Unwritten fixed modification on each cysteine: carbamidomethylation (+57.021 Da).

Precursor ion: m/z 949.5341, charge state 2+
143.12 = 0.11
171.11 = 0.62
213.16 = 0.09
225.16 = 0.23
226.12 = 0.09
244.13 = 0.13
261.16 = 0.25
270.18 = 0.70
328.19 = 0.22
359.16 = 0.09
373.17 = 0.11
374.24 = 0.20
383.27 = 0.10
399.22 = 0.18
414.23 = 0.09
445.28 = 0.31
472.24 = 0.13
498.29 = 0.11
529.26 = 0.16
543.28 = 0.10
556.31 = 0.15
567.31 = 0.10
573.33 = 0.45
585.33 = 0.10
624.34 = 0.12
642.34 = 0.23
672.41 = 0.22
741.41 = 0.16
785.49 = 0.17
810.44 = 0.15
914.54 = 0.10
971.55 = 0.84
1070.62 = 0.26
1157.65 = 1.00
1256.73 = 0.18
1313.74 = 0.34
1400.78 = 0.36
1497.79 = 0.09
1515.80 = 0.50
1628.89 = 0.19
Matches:
* VAVLDSGVSVGELVQALNK (firm, 99%)
PTMs: none; Chemical formula: C83H144N22O28; Intensity explained: 90%; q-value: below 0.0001; Observed mass: 1897.054 Da; Residues whose order the peaks leave open: V1-A2, N18-K19
Ions assigned: 143.12 a2; 171.11 b2; 213.16 VL internal; 244.13 y2-17; 261.16 y2; 270.18 b3; 328.19 VLD internal; 359.16 DSGV internal; 373.17 LDSG internal; 374.24 y3; 383.27 b4; 399.22 AVLD internal; 445.28 y4; 498.29 b5; 556.31 y5-17; 567.31 b6-18; 573.33 y5; 585.33 b6; 624.34 b7-18; 642.34 b7; 672.41 y6; 741.41 b8; 785.49 y7; 810.44 b9-18; 914.54 y8; 971.55 y9; 1070.62 y10; 1157.65 y11; 1313.74 y13; 1400.78 y14; 1497.79 y15-18; 1515.80 y15; 1628.89 y16

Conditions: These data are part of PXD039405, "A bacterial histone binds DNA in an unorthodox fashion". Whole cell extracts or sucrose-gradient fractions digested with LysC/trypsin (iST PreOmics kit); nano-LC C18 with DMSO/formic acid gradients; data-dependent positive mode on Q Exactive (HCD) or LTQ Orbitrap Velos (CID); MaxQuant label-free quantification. Conditions of this sample: organism: Bdellovibrio bacteriovorus; material: cells; extract: whole cell extract; method: Q Exactive, HCD, 120 min gradient. Protease: trypsin. Spectra were acquired by HCD fragmentation.